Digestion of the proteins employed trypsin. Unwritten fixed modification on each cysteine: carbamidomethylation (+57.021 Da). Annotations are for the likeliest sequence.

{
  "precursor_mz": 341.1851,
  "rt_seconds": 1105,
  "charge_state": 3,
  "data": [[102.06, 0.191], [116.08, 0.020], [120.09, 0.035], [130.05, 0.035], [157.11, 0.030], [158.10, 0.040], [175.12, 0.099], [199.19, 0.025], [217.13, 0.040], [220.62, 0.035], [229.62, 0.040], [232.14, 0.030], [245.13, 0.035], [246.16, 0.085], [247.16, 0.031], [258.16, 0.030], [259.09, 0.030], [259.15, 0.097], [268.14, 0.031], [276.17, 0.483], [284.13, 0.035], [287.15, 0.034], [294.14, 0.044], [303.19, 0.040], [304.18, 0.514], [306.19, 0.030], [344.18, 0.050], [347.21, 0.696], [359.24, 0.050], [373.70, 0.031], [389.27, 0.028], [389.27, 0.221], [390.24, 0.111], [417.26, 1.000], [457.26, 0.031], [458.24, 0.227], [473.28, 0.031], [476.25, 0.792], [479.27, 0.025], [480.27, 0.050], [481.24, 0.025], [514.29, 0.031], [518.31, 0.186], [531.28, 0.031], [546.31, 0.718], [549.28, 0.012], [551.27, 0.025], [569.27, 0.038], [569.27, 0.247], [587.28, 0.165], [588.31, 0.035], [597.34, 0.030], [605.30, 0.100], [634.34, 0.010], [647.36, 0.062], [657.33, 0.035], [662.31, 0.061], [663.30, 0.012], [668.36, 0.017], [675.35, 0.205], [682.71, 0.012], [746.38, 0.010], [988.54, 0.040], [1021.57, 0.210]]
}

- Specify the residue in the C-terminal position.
  It is arginine (R).

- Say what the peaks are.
  417.26 [b3], 476.25 [y4], 546.31 [b4], 347.21 [y3], 304.18 [b2], 276.17 [y2], 458.24 [y4-18], 675.35 [b5], 102.06 [imm. E], 518.31 [a4], 587.28 [y5-18], 605.30 [y5], 175.12 [y1], 647.36 [a5], 294.14 [y5-18^2], 158.10 [y1-17], 229.62 [y4-18^2], 657.33 [b5-18], 287.15 [b2-17], 373.70 [b6^2], 258.16 [y2-18], 157.11 [y1-18], 389.27 [a3], 746.38 [b6]

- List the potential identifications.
    RFLEEATR: near certain

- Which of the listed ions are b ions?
  b2, b3, b4, b5 and b6.

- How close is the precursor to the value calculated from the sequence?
  Theoretical m/z 341.1857; mass error -1.7 ppm.

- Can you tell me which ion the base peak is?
  The ion at m/z 417.26 is b3, corresponding to the first 3 residues (RFL), charge 1+.

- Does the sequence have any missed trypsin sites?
  missed=1; after R1.